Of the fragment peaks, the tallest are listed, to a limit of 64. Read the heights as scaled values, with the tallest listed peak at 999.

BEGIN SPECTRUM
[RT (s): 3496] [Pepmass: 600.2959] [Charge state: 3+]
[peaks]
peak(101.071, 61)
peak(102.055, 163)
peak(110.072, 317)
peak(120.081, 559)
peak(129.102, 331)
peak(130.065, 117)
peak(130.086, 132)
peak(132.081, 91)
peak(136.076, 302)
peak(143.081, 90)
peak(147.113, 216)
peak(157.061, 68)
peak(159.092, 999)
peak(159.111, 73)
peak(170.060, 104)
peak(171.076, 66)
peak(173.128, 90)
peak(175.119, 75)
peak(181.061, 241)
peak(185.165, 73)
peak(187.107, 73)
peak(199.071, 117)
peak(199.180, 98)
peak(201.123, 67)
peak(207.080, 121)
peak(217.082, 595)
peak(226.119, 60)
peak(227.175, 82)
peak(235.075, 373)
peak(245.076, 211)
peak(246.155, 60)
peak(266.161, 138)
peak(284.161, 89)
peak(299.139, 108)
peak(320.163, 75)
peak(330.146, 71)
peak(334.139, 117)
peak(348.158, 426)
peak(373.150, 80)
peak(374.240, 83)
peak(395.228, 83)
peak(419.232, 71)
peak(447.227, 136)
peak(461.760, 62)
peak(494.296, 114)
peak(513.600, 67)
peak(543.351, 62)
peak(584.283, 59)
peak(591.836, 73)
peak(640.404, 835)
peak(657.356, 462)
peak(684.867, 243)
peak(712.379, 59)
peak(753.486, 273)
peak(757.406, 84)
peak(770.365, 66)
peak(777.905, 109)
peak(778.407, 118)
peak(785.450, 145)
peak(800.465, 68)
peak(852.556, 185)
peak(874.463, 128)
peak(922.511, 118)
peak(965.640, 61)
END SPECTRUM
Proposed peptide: DEWGEFLHKPADNLK
Conf.: confident
Alternative assignments: nothing close
Mods: none; Elemental formula: C82H119N21O25; Backbone bonds with an ion: 8 of 14; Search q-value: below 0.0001; Species: Drosophila melanogaster; Order not shown by the fragments: D1-E2, G4-E5, F6-L7, P10-D12, N13-L14
Peak assignments: 147.113 = y1; 374.240 = y3; 657.356 = y6; 785.450 = y7; 922.511 = y8; 461.760 = y8++; 591.836 = y10++; 684.867 = y12++; 777.905 = y13++; 245.076 = b2; 129.102 = y1-H2O; 130.086 = y1-NH3; 217.082 = a2; 334.139 = int. GEF; 373.150 = int. EWG; 102.055 = imm E; 110.072 = imm H; 120.081 = imm F; 159.092 = imm W; 778.407 = y13++ isotope

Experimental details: Taxonomy: Drosophila melanogaster. The peptides come from proteins digested with trypsin. The mass spectrometer used was Q Exactive, with HCD as the fragmentation method.